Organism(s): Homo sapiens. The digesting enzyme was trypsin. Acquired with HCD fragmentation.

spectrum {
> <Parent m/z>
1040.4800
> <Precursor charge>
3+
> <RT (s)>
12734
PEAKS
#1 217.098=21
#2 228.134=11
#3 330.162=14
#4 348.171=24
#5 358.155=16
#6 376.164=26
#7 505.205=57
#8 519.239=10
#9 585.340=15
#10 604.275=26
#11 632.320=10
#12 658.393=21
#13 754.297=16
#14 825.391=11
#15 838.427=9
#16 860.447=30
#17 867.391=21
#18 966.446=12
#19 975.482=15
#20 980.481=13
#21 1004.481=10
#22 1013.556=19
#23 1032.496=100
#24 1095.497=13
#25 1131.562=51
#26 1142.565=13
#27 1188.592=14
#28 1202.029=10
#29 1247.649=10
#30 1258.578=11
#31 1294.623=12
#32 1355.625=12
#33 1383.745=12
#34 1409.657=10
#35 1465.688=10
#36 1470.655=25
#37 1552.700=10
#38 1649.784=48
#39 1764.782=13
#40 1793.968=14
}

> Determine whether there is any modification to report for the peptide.
Yes. To report: acetylation on the N-terminus.

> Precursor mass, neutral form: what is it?
Take the m/z, subtract 1.00728, multiply what remains by 3, and you get 3118.418 Da.

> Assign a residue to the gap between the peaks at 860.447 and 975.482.
A residue mass of 115.027, that of aspartate (D), matches the observed gap of 115.035.

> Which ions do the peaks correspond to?
y9 1032.50, b3 505.21, y10 1131.56, y15 1649.78, y7 860.45, b2 376.16, b4 604.28, b12 1470.66, a2 348.17, y5 658.39, b2-H2O 358.16, y8 975.48, y16 1764.78, y11 1294.62, b11 1355.63, y23++ 1258.58, y15++ 825.39, y13 1465.69, y22++ 1202.03

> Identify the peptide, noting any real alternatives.
[+42.0106]-FWEVISDEHGIDPSGNYVGDSDLQLER (prob. 99%)

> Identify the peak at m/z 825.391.
The ion at m/z 825.391 is y15++, corresponding to the last 15 residues (PSGNYVGDSDLQLER), charge 2+.

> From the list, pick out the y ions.
y5, y7, y8, y9, y10, y11, y13, y15, y16, y22 and y23.

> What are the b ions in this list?
b2, b3, b4, b11 and b12.

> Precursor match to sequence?
The calculated m/z is 1040.4791, so the error is +0.8 ppm.